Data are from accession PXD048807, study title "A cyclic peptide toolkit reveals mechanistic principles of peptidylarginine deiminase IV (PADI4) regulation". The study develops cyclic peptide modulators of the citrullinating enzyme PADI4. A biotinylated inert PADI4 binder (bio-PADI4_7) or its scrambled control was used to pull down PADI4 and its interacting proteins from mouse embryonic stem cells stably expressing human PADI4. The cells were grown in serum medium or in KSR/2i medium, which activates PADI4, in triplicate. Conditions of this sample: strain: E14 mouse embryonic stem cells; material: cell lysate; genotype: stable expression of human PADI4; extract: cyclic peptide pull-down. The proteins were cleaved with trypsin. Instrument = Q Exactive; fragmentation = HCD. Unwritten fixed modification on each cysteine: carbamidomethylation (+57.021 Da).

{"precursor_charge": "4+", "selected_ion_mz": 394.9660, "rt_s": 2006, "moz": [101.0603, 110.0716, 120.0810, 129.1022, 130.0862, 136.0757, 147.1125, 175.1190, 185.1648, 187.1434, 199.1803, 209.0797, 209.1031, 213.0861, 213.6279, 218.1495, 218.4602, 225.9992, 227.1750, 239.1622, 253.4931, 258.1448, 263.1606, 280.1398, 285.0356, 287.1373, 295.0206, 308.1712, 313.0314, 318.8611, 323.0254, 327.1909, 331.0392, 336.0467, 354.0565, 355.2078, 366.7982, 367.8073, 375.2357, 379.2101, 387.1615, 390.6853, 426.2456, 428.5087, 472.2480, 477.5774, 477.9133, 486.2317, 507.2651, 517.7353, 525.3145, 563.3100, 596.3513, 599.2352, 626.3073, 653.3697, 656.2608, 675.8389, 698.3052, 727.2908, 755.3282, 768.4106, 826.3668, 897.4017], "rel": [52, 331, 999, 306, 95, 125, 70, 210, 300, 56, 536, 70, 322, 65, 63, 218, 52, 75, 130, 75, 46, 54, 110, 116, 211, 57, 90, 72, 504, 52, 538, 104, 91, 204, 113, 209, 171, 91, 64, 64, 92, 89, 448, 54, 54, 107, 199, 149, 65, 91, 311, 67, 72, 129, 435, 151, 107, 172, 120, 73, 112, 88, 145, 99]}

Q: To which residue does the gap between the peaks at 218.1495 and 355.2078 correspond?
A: Measured gap 137.0583 versus residue mass 137.0589: a match to histidine (H).

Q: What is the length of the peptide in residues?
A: A total of 15 residues.

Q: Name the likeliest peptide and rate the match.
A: ILVDRDPDGAVAHAK (99%)

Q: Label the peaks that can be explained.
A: 110.07 -> imm(H), 129.10 -> y1-H2O, 130.09 -> y1-NH3, 147.11 -> y1, 199.18 -> a2, 213.63 -> y4^2, 218.15 -> y2, 218.46 -> y7^3, 227.18 -> b2, 263.16 -> y5^2, 280.14 -> int AHA, 308.17 -> int VAH, 327.19 -> y7^2, 355.21 -> y3, 379.21 -> int AVAH, 387.16 -> int DRD, 426.25 -> y4, 486.23 -> int VDRD, 525.31 -> y5, 596.35 -> y6, 626.31 -> y12^2, 653.37 -> y7, 675.84 -> y13^2

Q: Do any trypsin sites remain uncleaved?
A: The chain stayed uncut after R5, which makes 1.

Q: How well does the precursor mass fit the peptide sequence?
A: Theoretical m/z = 394.9665, thus error = -1.3 ppm.

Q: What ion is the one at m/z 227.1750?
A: The annotation at m/z 227.1750 is b2, which stands for the first 2 residues (IL), charge 1+.

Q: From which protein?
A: DNA polymerase delta catalytic subunit (Pold1, P52431), residues 849 to 863.